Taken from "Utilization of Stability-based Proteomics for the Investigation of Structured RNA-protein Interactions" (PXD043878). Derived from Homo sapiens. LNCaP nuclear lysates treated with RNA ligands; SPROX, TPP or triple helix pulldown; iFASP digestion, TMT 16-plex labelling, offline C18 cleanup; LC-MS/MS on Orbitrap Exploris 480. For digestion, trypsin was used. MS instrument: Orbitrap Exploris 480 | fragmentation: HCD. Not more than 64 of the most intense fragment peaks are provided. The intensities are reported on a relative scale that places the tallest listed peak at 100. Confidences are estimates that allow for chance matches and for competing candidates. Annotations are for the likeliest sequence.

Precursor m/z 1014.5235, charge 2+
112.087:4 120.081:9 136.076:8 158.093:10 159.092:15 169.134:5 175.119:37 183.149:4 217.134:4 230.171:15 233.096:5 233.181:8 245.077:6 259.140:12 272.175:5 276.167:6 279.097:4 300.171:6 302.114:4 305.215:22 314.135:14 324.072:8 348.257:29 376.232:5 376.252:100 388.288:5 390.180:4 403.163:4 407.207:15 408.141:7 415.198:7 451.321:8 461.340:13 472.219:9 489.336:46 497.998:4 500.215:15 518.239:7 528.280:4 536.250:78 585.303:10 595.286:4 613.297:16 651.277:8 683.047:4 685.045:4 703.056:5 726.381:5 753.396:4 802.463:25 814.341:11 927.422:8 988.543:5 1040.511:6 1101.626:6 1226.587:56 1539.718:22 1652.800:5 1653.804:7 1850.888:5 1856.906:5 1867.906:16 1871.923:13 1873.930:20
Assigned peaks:
| m/z | ion |
|---|---|
| 175.119 | y1 |
| 276.167 | y2 |
| 407.207 | y3 |
| 536.250 | y4 |
| 651.277 | y5 |
| 814.341 | y6 |
| 927.422 | y7 |
| 1040.511 | y8 |
| 1226.587 | y9 |
| 1539.718 | y12 |
| 1652.800 | y13 |
| 376.252 | b1 |
| 489.336 | b2 |
| 802.463 | b5 |
| 988.543 | b6 |
| 1101.626 | b7 |
| 158.093 | y1-NH3 |
| 259.140 | y2-NH3 |
| 390.180 | y3-NH3 |
| 518.239 | y4-H2O |
| 348.257 | a1 |
| 461.340 | a2 |
| 233.096 | internal MT |
| 245.077 | internal DE |
| 272.175 | internal WL-CO |
| 279.097 | internal YD |
| 300.171 | internal WL |
| 302.114 | internal DW |
| 314.135 | internal PTD |
| 403.163 | internal TDW |
| 408.141 | internal YDE |
| 415.198 | internal DWL |
| 500.215 | internal PTDW |
| 528.280 | internal DWLI |
| 613.297 | internal PTDWL |
| 726.381 | internal PTDWLI |
| 112.087 | imm. R-NH3 |
| 136.076 | imm. Y |
| 159.092 | imm. W |
| 305.215 | intact tag |
| 1653.804 | y13 isotope |
Putative peptide: [+304.2071]-ALPTDWLIYDEMTR
Confidence: 99%
Modified residues: a TMTpro tag on the N-terminus; Theoretical neutral mass: 2027.0359 Da; Bonds covered: 11 of 13; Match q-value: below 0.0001; From protein: 3'-5' RNA helicase YTHDC2 (YTHDC2, Q9H6S0); Position in protein: 1029-1042; Species: Homo sapiens; Precursor neutral mass: 2027.032 Da; Order not shown by the fragments: P3-D5